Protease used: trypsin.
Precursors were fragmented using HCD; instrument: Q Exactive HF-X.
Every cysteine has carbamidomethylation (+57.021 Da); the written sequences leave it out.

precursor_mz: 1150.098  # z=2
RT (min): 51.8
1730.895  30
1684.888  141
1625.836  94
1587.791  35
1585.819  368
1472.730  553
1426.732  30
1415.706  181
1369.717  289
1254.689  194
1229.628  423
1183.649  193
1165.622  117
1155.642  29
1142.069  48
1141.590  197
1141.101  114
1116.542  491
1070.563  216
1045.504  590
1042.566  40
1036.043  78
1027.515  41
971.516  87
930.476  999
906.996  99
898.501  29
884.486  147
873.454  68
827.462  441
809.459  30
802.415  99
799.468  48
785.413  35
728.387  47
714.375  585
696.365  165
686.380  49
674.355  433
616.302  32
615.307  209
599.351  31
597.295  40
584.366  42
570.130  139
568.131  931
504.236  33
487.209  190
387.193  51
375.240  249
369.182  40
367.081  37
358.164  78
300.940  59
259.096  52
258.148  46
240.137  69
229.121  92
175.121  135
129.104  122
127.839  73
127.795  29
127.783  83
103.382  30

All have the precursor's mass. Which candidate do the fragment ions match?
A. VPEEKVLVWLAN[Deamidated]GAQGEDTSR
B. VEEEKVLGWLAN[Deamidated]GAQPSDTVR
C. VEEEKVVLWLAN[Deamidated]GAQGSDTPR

Option B: VEEEKVLGWLAN[Deamidated]GAQPSDTVR. Compare the matched b and y ions: 1 for A, 29 for B and 11 for C.

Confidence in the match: 99%
Marked peaks:
y1: 175.12
y3: 375.24
y6: 674.36
y7: 802.42
y8: 873.45
y9: 930.48
y10: 1045.50
y11: 1116.54
y12: 1229.63
y13: 1415.71
y14: 1472.73
y15: 1585.82
y16: 1684.89
y17^2: 907.00
y18^2: 971.52
y19^2: 1036.04
b2: 229.12
b3: 358.16
b4: 487.21
b5: 615.31
b6: 714.38
b7: 827.46
b8: 884.49
b9: 1070.56
b10: 1183.65
b11: 1254.69
b12: 1369.72
b13: 1426.73
b15: 1625.84
b5-H2O: 597.30
b6-H2O: 696.37
a6: 686.38
a7: 799.47
a9: 1042.57
p-H2O^2: 1141.10
p-NH3^2: 1141.59
int. EK-H2O: 240.14
int. EK: 258.15
int. EE: 259.10
int. EEK-H2O: 369.18
int. EEK: 387.19